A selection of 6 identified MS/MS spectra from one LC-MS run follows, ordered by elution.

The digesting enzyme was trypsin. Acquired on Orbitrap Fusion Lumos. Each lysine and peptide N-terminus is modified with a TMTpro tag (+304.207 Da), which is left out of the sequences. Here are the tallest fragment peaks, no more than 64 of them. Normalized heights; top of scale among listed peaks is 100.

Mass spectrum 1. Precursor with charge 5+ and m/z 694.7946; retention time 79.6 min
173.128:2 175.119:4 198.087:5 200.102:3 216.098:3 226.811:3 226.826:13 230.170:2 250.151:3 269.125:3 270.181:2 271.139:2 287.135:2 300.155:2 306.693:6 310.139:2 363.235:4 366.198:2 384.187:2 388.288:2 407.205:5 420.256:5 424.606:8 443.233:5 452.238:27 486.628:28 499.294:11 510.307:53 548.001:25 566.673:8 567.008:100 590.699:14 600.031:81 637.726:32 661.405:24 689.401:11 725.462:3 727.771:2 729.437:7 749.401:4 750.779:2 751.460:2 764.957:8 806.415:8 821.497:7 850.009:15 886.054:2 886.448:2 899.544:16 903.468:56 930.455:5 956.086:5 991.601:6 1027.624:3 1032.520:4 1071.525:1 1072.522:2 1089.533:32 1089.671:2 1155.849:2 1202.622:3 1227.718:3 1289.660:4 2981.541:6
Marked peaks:
* 567.008 = b11³⁺
* 600.031 = b12³⁺
* 903.468 = y8
* 510.307 = b9³⁺
* 1089.533 = y10
* 637.726 = b13³⁺
* 486.628 = b8³⁺
* 452.238 = y8²⁺
* 548.001 = b10³⁺
* 661.405 = b14³⁺
* 899.544 = b12²⁺
* 850.009 = b11²⁺
* 499.294 = b2
* 806.415 = y7
* 764.957 = b9²⁺
* 424.606 = b6³⁺
* 821.497 = b10²⁺
* 729.437 = b8²⁺
* 991.601 = b14²⁺
* 306.693 = b3²⁺
* 956.086 = b13²⁺
* 443.233 = y8-H2O²⁺
* 420.256 = b5²⁺
* 407.205 = y3
* 198.087 = QS-H2O internal
* 749.401 = y6
* 1032.520 = y9
* 1289.660 = y12
* 363.235 = b4²⁺
* 175.119 = y1
* 1202.622 = y11
* 250.151 = b2²⁺
* 216.098 = QS internal
* 725.462 = b4
* 269.125 = AQS-H2O internal
* 200.102 = AQ internal
* 886.448 = y8-NH3
* 727.771 = b16³⁺
* 384.187 = PGTQ internal
* 270.181 = IGV internal
* 287.135 = AQS internal
* 300.155 = IGE internal
* 366.198 = y6-H2O²⁺
* 271.139 = AAQ internal
* 1071.525 = y10-H2O
Candidates:
1) GHIINKGEAIGVIAAQSIGEPGTQLTMR (0.99)
Monoisotopic mass: 3468.9372 Da
Precursor mass error: -0.2 ppm
Measured neutral mass: 3468.937 Da

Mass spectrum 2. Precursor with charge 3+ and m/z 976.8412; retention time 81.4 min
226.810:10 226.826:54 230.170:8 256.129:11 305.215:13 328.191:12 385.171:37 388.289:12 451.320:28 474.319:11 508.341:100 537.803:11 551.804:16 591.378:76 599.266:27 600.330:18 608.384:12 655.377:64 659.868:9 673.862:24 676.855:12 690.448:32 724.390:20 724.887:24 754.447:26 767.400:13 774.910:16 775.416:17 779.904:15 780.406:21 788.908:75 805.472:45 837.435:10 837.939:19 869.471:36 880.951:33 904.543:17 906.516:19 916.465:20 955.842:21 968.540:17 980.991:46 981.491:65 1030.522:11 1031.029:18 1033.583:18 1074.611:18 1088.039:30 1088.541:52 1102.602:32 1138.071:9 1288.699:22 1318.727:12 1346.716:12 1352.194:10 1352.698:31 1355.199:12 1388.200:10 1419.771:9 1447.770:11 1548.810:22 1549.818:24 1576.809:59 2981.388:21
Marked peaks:
* 508.341 = y2
* 591.378 = y3-CH4SO
* 788.908 = b10²⁺
* 981.491 = b14²⁺+i
* 655.377 = y3
* 1576.809 = b10
* 1088.541 = b16²⁺+i
* 980.991 = b14²⁺
* 805.472 = y5-CH4SO
* 385.171 = EPSA internal
* 869.471 = y5
* 880.951 = b12²⁺
* 1102.602 = b6
* 690.448 = y4-CH4SO
* 1352.698 = y10
* 1088.039 = b16²⁺
* 451.320 = y1
* 599.266 = PSAEVD internal
* 754.447 = y4
* 724.887 = b9²⁺+i
* 1549.818 = a10+i
* 673.862 = b8²⁺
* 1288.699 = y10-CH4SO
* 1548.810 = a10
* 780.406 = b10-H2O²⁺+i
* 724.390 = b9²⁺
* 916.465 = b13²⁺
* 837.939 = b11²⁺+i
* 1033.583 = y7-CH4SO
* 1074.611 = a6
* 1031.029 = b15²⁺+i
* 600.330 = b7²⁺
* 904.543 = y6-CH4SO
* 968.540 = y6
* 551.804 = b6²⁺
* 779.904 = b10-H2O²⁺
* 305.215 = intact tag
* 328.191 = y3²⁺
* 608.384 = b2
* 1346.716 = b8
* 676.855 = y10²⁺
* 1318.727 = a8
* 1030.522 = b15²⁺
* 1447.770 = b9
* 256.129 = PSA internal
* 837.435 = b11²⁺
* 1419.771 = a9
Candidates:
1) FRPSYFPFTEPSAEVDVM[+15.9949]GK (0.99)
Monoisotopic mass: 2927.5025 Da
Precursor mass error: -0.2 ppm
Measured neutral mass: 2927.502 Da

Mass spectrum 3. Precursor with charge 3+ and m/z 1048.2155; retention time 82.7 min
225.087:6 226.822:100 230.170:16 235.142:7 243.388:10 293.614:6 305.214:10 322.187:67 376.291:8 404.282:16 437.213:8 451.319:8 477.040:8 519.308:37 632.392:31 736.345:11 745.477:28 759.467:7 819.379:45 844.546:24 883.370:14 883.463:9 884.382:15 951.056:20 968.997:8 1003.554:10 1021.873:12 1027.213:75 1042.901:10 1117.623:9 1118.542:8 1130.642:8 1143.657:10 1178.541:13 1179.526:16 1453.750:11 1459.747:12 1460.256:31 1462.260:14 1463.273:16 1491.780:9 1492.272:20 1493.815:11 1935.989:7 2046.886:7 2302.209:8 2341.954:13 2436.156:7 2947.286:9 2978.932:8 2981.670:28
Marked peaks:
* 322.187 = y2
* 819.379 = y7-CH4SO
* 519.308 = b2
* 632.392 = b3
* 745.477 = b4
* 844.546 = b5
* 951.056 = b14²⁺
* 404.282 = b1
* 883.370 = y7
* 736.345 = y6
* 305.214 = intact tag
* 1143.657 = b8
* 376.291 = a1
* 437.213 = y3
Candidates:
1) VDILVNNAGGGGPKPFDM[+15.9949]PMADFR (0.85)
2) another sequence or form (0.15)
Monoisotopic mass: 3141.6237 Da
Precursor mass error: +0.3 ppm
Measured neutral mass: 3141.625 Da

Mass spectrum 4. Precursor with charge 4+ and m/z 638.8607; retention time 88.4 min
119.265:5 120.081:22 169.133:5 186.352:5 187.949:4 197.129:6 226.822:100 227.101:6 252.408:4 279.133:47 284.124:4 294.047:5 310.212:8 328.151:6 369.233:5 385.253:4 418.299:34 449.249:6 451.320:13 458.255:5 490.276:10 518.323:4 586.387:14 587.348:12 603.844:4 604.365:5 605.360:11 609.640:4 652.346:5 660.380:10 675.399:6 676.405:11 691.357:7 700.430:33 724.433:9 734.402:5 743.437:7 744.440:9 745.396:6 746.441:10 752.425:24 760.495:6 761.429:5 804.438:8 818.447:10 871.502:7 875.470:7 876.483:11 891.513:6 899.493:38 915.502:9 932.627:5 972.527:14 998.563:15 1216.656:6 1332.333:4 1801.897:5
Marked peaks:
* 418.299 = b1
* 700.430 = b4
* 120.081 = Imm-F
* 586.387 = b3
* 972.527 = y10
* 490.276 = y4
* 818.447 = y8
* 660.380 = y6
* 915.502 = y9
* 310.212 = PVI internal
* 449.249 = y9-H2O²⁺
* 328.151 = PET internal
* 1216.656 = y12
* 761.429 = y7
* 458.255 = y9²⁺
Candidates:
1) LPANPETPVIMIGPGTGIAPFR (0.90)
Monoisotopic mass: 2551.4157 Da
Precursor mass error: -0.8 ppm
Measured neutral mass: 2551.414 Da

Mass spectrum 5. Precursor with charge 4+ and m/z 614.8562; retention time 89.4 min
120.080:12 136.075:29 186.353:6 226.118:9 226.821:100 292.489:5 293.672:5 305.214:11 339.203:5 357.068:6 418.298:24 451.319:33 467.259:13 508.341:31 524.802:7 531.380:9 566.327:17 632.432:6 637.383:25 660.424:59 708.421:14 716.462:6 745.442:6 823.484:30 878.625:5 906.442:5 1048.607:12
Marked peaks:
* 660.424 = b3
* 451.319 = y1
* 508.341 = y2
* 823.484 = b4
* 136.075 = Imm-Y
* 637.383 = y3
* 418.298 = b1
* 566.327 = PGALQV internal
* 708.421 = y4
* 467.259 = PGALQ internal
* 120.080 = Imm-F
* 1048.607 = b7
* 305.214 = intact tag
* 531.380 = b2
* 226.118 = PGA internal
* 632.432 = a3
* 339.203 = PGAL internal
Candidates:
1) LIEYPGALQVVNFAEGK (0.99)
Monoisotopic mass: 2455.3972 Da
Precursor mass error: -0.6 ppm
Measured neutral mass: 2455.396 Da

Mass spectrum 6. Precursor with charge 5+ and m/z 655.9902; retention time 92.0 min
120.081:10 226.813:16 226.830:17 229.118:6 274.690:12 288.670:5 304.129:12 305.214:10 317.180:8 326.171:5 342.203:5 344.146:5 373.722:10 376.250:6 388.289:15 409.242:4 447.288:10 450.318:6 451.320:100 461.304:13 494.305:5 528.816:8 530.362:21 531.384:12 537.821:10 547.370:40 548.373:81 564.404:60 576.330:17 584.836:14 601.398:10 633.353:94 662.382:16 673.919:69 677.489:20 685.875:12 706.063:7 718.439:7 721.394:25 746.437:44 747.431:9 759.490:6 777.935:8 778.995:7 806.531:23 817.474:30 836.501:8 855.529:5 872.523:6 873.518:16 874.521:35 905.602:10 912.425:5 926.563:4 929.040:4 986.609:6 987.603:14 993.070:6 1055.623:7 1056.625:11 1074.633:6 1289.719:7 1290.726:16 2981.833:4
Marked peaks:
* 451.320 = y1
* 633.353 = b4
* 673.919 = b8²⁺
* 564.404 = y2
* 746.437 = b5
* 817.474 = b6
* 806.531 = y4
* 530.362 = PK internal
* 677.489 = y3
* 576.330 = b3
* 305.214 = intact tag
* 601.398 = APK internal
* 905.602 = y5
* 447.288 = b2
* 836.501 = b11²⁺
* 718.439 = a5
* 229.118 = LD internal
* 993.070 = b14²⁺
* 376.250 = b1
* 326.171 = PLD internal
* 342.203 = LVE internal
* 855.529 = PKPLD internal
* 929.040 = b13²⁺
* 926.563 = PKPLDA internal
Candidates:
1) AAEGIAPKPLDANQMAALVELLK (0.99)
Monoisotopic mass: 3274.9145 Da
Precursor mass error: +0.0 ppm
Measured neutral mass: 3274.915 Da